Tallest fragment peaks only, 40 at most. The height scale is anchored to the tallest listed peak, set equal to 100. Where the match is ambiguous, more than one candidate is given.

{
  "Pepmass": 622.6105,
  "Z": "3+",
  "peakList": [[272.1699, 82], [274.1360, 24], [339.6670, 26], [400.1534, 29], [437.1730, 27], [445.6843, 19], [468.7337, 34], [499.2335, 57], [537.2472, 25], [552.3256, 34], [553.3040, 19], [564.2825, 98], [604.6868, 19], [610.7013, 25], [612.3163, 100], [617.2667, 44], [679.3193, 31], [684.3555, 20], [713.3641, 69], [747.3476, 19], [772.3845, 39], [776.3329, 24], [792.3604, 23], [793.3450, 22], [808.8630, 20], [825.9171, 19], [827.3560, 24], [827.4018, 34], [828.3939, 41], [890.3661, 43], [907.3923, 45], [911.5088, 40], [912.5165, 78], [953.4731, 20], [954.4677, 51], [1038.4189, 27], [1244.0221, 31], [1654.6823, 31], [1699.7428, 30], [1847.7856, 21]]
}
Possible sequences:
1. FDHVITN[+0.9840]MNNN[+0.9840]YEPR - 95%
Calculated monoisotopic mass: 1864.8050 Da | Explained intensity: 45% | Cleavages seen: 8 of 14 | From protein: Complement C1q subcomponent subunit B (C1QB, P02746) | Species: Homo sapiens | Observed mass: 1864.810 Da | Order not fixed by the main ion series: F1-V4, N10-N11, Y12-E13, P14-R15
What each peak is:
| m/z | ion |
|---|---|
| 272.17 | y2+ |
| 445.68 | y7-NH3++ |
| 499.23 | b4+ |
| 537.25 | b9++ |
| 564.28 | y4+ |
| 612.32 | b5+ |
| 713.36 | b6+ |
| 776.33 | y6-NH3+ |
| 793.35 | y6+ |
| 828.39 | b7+ |
| 890.37 | y7-NH3+ |
| 907.39 | y7+ |
| 1038.42 | y8+ |

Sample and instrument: The sample under study is from Homo sapiens. The study examines how metabolic syndrome relates to restenosis after stenting in peripheral arterial disease, profiling the proteome and lysine 2-hydroxyisobutyrylation (Khib) in human femoral artery tissue. Whole-proteome and Khib-modified peptide analyses were performed on restenotic vessels from patients with and without metabolic syndrome. Proteins were digested with trypsin. The data come from timsTOF Pro. Peaks come from MaxQuant's processed lists, in which most multiply charged fragments are given as 1+.